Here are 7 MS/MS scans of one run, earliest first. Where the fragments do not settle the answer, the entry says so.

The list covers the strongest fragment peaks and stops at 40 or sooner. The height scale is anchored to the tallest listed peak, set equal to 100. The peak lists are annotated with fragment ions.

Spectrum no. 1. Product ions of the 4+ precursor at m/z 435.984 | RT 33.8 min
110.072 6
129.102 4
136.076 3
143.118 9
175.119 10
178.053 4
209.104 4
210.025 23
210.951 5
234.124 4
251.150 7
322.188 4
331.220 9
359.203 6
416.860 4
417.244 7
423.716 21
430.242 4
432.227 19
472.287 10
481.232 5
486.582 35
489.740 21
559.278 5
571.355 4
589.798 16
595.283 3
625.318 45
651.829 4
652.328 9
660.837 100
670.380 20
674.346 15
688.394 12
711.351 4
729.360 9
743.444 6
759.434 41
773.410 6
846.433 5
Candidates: unknown

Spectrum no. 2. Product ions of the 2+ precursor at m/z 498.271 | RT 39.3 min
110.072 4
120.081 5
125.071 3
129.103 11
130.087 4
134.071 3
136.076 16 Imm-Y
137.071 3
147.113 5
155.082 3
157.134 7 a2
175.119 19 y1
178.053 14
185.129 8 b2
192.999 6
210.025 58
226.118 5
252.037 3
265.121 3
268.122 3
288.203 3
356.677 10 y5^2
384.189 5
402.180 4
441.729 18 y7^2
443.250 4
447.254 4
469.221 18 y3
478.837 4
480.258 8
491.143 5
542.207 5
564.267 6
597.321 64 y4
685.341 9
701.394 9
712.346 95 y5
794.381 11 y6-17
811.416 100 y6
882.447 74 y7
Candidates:
1. IAVDKYMR: near certain
Mods: none
Matched intensity: 69%
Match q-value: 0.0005
Species: Chlamydomonas reinhardtii

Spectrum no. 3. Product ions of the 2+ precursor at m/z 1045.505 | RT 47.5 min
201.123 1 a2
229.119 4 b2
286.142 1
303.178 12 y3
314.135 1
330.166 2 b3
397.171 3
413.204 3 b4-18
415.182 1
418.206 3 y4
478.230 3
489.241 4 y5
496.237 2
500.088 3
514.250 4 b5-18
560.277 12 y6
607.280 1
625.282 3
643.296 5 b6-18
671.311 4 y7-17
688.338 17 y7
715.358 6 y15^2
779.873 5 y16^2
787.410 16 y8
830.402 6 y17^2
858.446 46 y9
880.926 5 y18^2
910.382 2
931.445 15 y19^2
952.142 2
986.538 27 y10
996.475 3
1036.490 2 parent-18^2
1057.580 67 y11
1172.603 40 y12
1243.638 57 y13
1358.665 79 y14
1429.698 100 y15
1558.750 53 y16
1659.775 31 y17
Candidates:
1. VETTTEADADAKAVQAADAGR: near certain
Mods: none
Matched intensity: 96%
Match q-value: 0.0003
Species: Chlamydomonas reinhardtii

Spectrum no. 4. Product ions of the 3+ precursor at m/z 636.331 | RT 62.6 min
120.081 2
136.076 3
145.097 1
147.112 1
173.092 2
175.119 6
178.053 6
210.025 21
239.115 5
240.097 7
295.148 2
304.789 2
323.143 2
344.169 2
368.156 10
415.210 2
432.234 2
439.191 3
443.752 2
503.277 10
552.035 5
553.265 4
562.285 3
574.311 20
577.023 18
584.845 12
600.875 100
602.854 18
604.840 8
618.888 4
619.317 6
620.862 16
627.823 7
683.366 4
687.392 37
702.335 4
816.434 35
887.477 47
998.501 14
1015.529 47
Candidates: unidentified
Part of the spectrum fits: QQQAELAAAWR/2 at m/z 636.33, with y1 175.12, y3 432.23, y5 574.31, y6 687.39, y7 816.43, y8 887.48, y9 1015.53

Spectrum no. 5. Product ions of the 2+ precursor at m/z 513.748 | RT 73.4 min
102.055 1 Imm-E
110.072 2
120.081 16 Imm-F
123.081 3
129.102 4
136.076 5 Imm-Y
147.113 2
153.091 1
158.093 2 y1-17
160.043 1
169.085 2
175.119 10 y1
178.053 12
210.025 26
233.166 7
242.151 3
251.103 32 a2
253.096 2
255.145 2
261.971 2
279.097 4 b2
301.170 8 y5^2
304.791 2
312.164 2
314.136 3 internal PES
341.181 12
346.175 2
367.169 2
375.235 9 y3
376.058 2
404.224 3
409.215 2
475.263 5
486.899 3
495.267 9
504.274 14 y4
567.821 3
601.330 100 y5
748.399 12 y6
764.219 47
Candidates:
1. DYFPESIR: near certain
Mods: none
Matched intensity: 57%
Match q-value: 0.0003
Species: Chlamydomonas reinhardtii

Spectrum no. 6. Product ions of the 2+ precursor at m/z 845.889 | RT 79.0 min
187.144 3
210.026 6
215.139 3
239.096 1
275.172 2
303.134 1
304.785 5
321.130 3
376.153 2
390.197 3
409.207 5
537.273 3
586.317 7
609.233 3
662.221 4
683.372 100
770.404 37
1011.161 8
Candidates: none found

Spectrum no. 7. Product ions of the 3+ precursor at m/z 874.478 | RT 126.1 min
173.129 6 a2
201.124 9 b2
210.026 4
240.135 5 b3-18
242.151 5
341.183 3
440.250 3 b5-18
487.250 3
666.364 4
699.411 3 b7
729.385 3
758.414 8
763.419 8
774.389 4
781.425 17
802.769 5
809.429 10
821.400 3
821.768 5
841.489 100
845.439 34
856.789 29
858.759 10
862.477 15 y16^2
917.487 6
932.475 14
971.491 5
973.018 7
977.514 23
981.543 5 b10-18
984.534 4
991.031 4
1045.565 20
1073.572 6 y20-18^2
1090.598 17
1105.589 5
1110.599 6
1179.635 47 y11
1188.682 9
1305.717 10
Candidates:
1. VTGSLQLQATDLSKPVKYGFAVDLA: toss-up

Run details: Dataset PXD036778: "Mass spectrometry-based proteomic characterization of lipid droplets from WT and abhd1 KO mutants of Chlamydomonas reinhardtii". The sample originates from Chlamydomonas reinhardtii. The sample: material: isolated lipid droplets; treatment: nitrogen starvation; genotype: abhd1-2 knockout. Proteins were digested with trypsin. Instrument = Q Exactive HF.